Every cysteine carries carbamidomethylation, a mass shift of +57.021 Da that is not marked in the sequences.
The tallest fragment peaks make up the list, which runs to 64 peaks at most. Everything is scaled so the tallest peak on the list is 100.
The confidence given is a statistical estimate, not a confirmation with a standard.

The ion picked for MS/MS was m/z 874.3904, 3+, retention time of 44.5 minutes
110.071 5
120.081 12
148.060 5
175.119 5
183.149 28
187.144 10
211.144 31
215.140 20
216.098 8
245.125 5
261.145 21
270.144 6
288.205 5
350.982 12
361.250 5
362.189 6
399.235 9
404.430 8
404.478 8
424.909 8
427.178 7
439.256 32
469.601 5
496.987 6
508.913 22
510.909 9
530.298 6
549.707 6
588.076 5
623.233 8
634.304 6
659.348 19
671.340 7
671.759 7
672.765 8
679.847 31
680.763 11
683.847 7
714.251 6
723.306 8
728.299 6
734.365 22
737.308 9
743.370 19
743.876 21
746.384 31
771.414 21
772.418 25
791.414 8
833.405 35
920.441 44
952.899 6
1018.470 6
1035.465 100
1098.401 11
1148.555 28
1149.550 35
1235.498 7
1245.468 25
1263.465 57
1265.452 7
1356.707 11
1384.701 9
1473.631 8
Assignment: SQDSEEHDSTFPLIDSSSQ(deam)NQIR
Confidence: likely, 80%
Alternative assignments: SQDSEEHDSTFPLIDSSSQN(deam)QIR, unlikely, 15%; SQDSEEHDSTFPLIDSSSQNQ(deam)IR, unlikely, 5%
From protein: Putative RNA polymerase II subunit B1 CTD phosphatase RPAP2 (RPAP2, Q8IXW5)
Neutral mass: 2620.149 Da
Peak labels for the leading candidate: 110.071 (imm(H)), 120.081 (imm(F)), 175.119 (y1), 183.149 (internal PL-CO), 211.144 (internal PL), 216.098 (b2), 288.205 (y2), 399.235 (y3-NH3), 439.256 (internal PLID), 530.298 (y4), 549.707 (b10-H2O^2), 623.233 (b11-H2O^2), 659.348 (y5), 671.340 (y12-NH3^2), 671.759 (b12-H2O^2), 679.847 (y12^2), 680.763 (b12^2), 728.299 (b13-H2O^2), 737.308 (b13^2), 746.384 (y6), 833.405 (y7), 920.441 (y8), 1035.465 (y9), 1098.401 (b10-H2O), 1148.555 (y10), 1149.550 (y10+i), 1245.468 (b11-H2O), 1263.465 (b11), 1473.631 (b13)

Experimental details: The sample was prepared from Homo sapiens. Protein cleavage by trypsin. The method of fragmentation was HCD.